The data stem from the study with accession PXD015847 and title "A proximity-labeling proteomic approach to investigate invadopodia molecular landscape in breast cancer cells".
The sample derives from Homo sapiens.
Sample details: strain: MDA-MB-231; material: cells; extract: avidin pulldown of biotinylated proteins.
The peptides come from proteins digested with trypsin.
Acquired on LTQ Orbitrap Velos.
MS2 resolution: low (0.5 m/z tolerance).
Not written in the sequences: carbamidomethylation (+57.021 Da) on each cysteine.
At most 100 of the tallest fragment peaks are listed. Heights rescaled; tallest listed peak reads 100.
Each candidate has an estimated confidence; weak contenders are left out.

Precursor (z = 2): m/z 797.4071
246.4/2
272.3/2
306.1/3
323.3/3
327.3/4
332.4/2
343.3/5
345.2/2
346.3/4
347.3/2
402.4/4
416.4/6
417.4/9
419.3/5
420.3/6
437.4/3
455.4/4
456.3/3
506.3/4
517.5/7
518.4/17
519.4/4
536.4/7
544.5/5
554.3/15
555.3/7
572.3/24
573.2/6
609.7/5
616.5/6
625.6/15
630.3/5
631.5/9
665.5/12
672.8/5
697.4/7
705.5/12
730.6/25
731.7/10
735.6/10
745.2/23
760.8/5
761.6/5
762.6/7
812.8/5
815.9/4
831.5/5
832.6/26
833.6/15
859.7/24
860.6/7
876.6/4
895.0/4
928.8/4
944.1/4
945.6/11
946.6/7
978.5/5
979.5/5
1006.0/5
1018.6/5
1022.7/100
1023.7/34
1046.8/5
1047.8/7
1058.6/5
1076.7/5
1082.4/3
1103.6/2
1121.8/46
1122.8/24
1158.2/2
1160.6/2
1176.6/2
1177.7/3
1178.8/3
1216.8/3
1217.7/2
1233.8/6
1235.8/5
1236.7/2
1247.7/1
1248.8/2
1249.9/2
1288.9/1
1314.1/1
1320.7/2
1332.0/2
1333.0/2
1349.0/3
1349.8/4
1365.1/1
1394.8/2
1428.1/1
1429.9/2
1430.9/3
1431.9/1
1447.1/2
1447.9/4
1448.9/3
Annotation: {"y2": 246.4, "y4": 416.4, "y5": 517.5, "y6": 616.5, "y7": 730.6, "y8": 859.7, "y9": 1022.7, "y10": 1121.8, "y11": 1249.9, "y11^2": 625.6, "b3": 345.2, "b5": 572.3, "b6": 735.6, "b8": 978.5, "b11": 1235.8, "b13": 1447.9, "b3-H2O": 327.3, "b4-H2O": 455.4, "b5-H2O": 554.3, "b10-H2O": 1160.6, "b13-H2O": 1429.9, "b13-NH3": 1430.9, "a5": 544.5, "b5 isotope": 573.2, "y7 isotope": 731.7, "y8 isotope": 860.6, "y9 isotope": 1023.7, "y10 isotope": 1122.8, "b11 isotope": 1236.7, "b13-NH3 isotope": 1431.9, "b13 isotope": 1448.9}
Sequence: (fo)-SNDKVYENVTGLVK (medium, 80%); S(fo)NDKVYENVTGLVK (very low, 5%)
Too few site-determining ions to place the modification firmly.
Protein: Focal adhesion kinase 1 (PTK2, Q05397)
Residues: 920-933
Observed mass: 1592.800 Da